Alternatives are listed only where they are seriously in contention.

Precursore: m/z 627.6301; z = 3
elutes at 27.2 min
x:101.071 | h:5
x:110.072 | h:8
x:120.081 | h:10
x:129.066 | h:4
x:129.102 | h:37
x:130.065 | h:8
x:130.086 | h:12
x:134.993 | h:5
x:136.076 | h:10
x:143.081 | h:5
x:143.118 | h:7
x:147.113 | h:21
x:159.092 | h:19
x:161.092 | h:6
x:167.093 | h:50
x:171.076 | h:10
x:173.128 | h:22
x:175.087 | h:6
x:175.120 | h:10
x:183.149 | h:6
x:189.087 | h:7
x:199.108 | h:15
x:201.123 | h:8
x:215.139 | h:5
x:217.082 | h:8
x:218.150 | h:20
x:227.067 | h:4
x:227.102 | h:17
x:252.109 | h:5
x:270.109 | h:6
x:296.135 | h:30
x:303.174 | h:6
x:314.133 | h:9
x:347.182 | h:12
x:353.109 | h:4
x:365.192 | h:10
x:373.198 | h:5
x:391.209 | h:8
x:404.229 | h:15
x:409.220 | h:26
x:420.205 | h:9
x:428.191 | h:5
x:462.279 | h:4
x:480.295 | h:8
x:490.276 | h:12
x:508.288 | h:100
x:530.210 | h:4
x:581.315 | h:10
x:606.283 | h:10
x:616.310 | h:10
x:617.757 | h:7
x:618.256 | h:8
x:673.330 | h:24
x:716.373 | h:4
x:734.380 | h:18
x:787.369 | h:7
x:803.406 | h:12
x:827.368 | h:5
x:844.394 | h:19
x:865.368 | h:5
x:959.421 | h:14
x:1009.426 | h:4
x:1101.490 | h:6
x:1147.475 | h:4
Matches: {"H(cam)TIVPESTDGNGPDWAK": "possible, 40%", "(cam)-HTIVPESTDGNGPDWAK": "unlikely, 30%"}
Neutral mass: 1879.868 Da
Fragment assignments for the leading candidate: {"b4": 508.29, "a1": 167.09, "y1-H2O": 129.10, "b2": 296.14, "b3": 409.22, "y6": 673.33, "y1": 147.11, "y2": 218.15, "immonium W": 159.09, "y8": 844.39, "b6": 734.38, "int. PE": 227.10, "y3": 404.23, "int. PE-CO": 199.11, "y9": 959.42, "b7-H2O": 803.41, "y1-NH3": 130.09, "b4-H2O": 490.28, "int. ST-H2O": 171.08, "y5": 616.31, "int. PES": 314.13, "a4": 480.30, "y2-NH3": 201.12, "b3-H2O": 391.21, "int. ES": 217.08, "immonium H": 110.07, "int. ST": 189.09, "y7": 787.37, "int. ST-CO": 161.09, "int. GPD": 270.11, "b5^2": 303.17, "y8-NH3": 827.37, "int. TI": 215.14, "b6-H2O": 716.37, "int. PESTD": 530.21}

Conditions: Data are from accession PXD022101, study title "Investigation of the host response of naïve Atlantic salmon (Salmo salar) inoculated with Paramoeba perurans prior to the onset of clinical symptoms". Taxon: Salmo salar. Experimental condition: material: blood serum. The peptides result from digestion with trypsin. Recorded with HCD fragmentation (instrument: Q Exactive).